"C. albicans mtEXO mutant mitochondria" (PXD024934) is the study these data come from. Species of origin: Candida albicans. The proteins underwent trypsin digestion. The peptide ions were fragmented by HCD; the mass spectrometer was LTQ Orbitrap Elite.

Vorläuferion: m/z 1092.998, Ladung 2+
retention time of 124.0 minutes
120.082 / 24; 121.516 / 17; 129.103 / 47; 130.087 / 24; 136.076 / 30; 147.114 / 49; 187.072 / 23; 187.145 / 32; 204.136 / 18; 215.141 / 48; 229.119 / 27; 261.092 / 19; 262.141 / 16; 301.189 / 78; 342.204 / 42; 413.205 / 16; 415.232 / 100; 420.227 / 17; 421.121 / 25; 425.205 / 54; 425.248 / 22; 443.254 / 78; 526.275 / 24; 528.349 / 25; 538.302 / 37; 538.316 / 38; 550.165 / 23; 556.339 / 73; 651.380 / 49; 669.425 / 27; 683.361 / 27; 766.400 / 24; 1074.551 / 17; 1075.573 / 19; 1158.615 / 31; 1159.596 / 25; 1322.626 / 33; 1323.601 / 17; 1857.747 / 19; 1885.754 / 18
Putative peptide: not identified